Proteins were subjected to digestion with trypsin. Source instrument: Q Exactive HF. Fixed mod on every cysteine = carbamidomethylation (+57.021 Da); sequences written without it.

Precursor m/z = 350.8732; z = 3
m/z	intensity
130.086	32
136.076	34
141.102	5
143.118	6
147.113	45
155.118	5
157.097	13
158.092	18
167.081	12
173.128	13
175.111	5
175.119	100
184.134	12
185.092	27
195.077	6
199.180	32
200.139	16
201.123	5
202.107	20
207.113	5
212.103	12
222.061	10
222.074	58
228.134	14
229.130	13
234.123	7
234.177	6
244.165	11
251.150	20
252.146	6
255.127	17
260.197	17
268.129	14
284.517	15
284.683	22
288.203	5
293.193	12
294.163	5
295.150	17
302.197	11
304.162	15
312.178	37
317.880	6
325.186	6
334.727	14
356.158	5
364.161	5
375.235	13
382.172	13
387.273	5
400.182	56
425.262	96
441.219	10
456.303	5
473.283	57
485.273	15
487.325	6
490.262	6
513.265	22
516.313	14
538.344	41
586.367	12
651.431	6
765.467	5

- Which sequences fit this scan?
  PSTNIIIHR (confidence 99%)

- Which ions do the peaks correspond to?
  157.097 -> a2 | 158.092 -> y1-NH3 | 167.081 -> b2-H2O | 175.119 -> y1 | 185.092 -> b2 | 200.139 -> int. NI-CO | 228.134 -> int. NI | 251.150 -> int. IH | 268.129 -> b3-H2O | 295.150 -> y2-NH3 | 312.178 -> y2 | 382.172 -> b4-H2O | 400.182 -> b4 | 425.262 -> y3 | 485.273 -> a5 | 513.265 -> b5 | 538.344 -> y4 | 651.431 -> y5 | 765.467 -> y6

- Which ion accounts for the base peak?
  The ion y1 gives the peak at m/z 175.119; it corresponds to the last residue (R), charge 1+.

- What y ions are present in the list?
  y1, y2, y3, y4, y5 and y6.